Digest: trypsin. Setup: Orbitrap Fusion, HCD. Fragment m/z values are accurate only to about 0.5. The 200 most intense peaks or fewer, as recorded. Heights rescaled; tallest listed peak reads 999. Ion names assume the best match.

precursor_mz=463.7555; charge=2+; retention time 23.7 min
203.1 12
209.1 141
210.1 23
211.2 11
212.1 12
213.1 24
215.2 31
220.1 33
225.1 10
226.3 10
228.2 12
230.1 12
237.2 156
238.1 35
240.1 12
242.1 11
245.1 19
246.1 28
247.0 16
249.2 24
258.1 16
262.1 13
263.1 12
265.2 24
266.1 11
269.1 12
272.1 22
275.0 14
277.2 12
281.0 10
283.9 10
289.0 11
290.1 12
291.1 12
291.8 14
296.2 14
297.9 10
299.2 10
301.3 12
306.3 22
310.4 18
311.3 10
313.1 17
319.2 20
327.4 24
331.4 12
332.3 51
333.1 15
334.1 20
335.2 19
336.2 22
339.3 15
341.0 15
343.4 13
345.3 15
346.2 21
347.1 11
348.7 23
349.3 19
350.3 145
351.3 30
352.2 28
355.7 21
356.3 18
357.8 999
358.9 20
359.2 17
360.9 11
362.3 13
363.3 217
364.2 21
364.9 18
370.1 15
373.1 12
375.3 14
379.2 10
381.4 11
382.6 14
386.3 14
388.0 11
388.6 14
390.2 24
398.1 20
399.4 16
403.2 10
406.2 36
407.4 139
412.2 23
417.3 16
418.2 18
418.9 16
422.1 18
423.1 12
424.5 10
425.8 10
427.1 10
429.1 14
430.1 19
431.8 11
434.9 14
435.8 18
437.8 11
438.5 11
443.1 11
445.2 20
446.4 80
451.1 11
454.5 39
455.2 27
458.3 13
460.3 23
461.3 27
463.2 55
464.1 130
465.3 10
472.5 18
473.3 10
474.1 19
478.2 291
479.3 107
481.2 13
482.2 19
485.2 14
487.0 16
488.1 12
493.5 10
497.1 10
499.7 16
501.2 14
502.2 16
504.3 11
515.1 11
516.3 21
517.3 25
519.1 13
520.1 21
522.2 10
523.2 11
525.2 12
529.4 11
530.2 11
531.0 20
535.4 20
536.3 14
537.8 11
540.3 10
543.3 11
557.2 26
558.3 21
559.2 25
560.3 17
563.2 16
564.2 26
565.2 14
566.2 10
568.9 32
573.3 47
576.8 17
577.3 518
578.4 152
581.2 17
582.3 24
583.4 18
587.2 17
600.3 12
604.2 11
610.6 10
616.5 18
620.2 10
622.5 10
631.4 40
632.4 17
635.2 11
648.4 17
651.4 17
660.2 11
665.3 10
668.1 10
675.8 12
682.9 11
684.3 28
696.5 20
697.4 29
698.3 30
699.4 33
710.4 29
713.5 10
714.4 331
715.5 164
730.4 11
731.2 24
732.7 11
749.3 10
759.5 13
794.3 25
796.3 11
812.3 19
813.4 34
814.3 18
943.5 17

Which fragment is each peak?
* 363.3 = y3+
* 478.2 = y4+
* 577.3 = y5+
* 714.4 = y6+
* 357.8 = y6++
* 407.4 = y7++
* 213.1 = b2+
* 350.3 = b3+
* 346.2 = y3-NH3+
* 460.3 = y4-H2O+
* 697.4 = y6-NH3+
* 332.3 = b3-H2O+
* 351.3 = b3+ iso1
* 364.2 = y3+ iso1
* 479.3 = y4+ iso1
* 578.4 = y5+ iso1
* 715.5 = y6+ iso1

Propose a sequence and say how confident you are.
1. LVHVDTSR (high, 99%)

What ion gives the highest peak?
The annotation at m/z 357.8 is y6++, which stands for the last 6 residues (HVDTSR), charge 2+.

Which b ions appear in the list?
b2 and b3.

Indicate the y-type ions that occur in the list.
y3, y4, y5, y6 and y7.